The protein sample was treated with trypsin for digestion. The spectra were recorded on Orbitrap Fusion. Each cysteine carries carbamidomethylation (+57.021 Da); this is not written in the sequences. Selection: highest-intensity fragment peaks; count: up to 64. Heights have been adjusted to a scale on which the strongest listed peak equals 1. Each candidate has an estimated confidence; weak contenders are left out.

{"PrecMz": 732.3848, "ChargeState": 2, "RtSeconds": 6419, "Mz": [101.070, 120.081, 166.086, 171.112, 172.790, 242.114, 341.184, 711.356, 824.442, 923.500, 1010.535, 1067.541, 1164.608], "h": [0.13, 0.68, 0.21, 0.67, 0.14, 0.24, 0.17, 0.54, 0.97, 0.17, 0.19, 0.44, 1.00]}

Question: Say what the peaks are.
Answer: 711.356 [y5] | 824.442 [y6] | 923.500 [y7] | 1010.535 [y8] | 1067.541 [y9] | 1164.608 [y10] | 171.112 [b2] | 242.114 [int. PGS] | 101.070 [imm Q] | 120.081 [imm F]

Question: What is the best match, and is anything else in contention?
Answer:
1. VAEPGSVLFNFQR | secure

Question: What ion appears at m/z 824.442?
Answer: Peak m/z 824.442 -> y6: the last 6 residues (LFNFQR), charge 1+.

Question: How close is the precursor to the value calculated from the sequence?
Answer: The theoretical m/z is 732.3857, which gives an error of -1.2 ppm.

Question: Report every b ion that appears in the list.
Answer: b2.

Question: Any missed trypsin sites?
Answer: No missed sites.